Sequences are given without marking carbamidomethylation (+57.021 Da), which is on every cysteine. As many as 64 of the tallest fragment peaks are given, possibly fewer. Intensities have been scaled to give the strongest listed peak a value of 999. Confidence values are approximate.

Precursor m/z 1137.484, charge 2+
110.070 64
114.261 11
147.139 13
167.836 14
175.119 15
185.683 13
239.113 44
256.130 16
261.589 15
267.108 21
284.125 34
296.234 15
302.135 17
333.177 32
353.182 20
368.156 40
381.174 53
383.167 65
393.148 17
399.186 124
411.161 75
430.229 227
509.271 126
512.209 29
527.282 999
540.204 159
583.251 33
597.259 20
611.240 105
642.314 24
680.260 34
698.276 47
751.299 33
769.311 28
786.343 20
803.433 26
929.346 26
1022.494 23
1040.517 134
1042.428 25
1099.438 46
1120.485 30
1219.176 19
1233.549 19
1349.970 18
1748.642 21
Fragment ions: {"immonium H": 110.070, "int(TH)": 239.113, "int(HE)": 267.108, "int(PGE)": 284.125, "y(3)": 333.177, "int(THE)": 368.156, "int(PPGE)": 381.174, "a(4)": 383.167, "b(4)-H2O": 393.148, "b(4)": 411.161, "y(4)": 430.229, "y(5)-H2O": 509.271, "a(5)": 512.209, "y(5)": 527.282, "b(5)": 540.204, "a(6)": 583.251, "b(6)": 611.240, "y(6)": 642.314, "b(7)-H2O": 680.260, "b(7)": 698.276, "b(8)-H2O": 751.299, "b(8)": 769.311, "b(9)": 929.346, "b(10)": 1042.428, "b(11)": 1099.438}
Best candidate: GDTHEASACLGFQEEDPPGEK
ID confidence: 99%
Mods: only the fixed ones
Intensity explained: 80%
Order not fixed by the main ion series: G1-H4, F12-E15, G19-K21

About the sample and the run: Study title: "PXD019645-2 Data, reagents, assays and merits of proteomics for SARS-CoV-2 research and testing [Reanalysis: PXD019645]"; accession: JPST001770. Protease: trypsin. Spectrometer: Orbitrap Fusion Lumos.